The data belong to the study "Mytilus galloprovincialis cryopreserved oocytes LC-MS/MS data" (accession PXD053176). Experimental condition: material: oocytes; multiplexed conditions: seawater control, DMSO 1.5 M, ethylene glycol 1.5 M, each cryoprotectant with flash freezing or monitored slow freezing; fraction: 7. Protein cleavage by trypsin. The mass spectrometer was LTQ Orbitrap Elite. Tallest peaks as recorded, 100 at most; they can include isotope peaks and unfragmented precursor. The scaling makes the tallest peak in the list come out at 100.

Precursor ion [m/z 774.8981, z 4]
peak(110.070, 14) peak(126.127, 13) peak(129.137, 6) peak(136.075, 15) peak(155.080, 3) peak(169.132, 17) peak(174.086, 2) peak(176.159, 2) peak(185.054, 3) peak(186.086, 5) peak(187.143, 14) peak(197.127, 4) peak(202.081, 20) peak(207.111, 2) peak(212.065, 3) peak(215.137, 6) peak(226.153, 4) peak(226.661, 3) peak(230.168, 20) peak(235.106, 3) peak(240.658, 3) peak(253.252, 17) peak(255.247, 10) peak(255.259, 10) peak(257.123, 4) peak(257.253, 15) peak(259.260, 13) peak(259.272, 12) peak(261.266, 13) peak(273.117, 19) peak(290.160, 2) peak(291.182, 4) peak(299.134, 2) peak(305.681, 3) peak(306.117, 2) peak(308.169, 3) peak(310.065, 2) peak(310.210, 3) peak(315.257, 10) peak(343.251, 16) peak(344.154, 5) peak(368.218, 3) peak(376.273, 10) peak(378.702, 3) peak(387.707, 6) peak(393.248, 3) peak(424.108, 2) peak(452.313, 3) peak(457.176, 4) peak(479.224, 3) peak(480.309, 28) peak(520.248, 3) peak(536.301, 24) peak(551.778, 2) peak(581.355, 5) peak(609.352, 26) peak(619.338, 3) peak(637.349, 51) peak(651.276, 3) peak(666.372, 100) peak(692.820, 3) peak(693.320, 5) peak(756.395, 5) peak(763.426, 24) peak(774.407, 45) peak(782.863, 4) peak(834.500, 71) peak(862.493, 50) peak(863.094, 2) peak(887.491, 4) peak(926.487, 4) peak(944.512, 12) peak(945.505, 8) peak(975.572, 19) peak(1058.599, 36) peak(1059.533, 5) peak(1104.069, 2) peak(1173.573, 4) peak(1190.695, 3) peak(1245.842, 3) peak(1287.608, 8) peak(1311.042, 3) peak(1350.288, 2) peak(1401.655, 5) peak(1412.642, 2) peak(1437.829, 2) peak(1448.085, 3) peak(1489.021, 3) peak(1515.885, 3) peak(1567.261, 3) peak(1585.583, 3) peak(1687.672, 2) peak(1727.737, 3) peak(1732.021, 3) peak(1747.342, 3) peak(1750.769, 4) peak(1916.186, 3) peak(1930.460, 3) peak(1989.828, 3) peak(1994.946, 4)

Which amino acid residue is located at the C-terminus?
It is lysine (K).

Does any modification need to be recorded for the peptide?
Yes, it is modified: a TMT 6/10/11-plex tag on the N-terminus, carbamidomethylation on C23 and a TMT 6/10/11-plex tag on K24.

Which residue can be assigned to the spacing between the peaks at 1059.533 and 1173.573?
Taking the difference yields 114.040, in agreement with asparagine (N), residue mass 114.043.

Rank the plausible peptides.
[TMT6plex]-IHEGPVLTISNAAYNNNDGLHTC[Carbamidomethyl]K[TMT6plex], probability 0.99

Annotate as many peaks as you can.
b4: 666.372
a6: 834.500
y3: 637.349
b6: 862.493
b8-H2O: 1058.599
b2: 480.309
b3: 609.352
y2: 536.301
b5: 763.426
SN internal: 202.081
cleaved tag: 230.168
b7: 975.572
SNA internal: 273.117
PV-CO internal: 169.132
b1: 343.251
immonium Y: 136.075
LT-CO internal: 187.143
immonium H: 110.070
reporter: 126.127
y6: 944.512
y1: 376.273
a1: 315.257
y9: 1287.608
LT internal: 215.137
reporter: 129.137
y4++: 387.707
SNAA internal: 344.154
y10: 1401.655
a3: 581.355
NA internal: 186.086
y4-H2O: 756.395
y7: 1059.533
NAA internal: 257.123
y5: 887.491
PV internal: 197.127
y11++: 782.863
y8: 1173.573
y3-H2O: 619.338
AY internal: 235.106
b2++: 240.658
GP internal: 155.080
PVL internal: 310.210
GLH internal: 308.169
a2: 452.313
y10-NH3++: 692.820
y4-H2O++: 378.702
AY-CO internal: 207.111
SN-CO internal: 174.086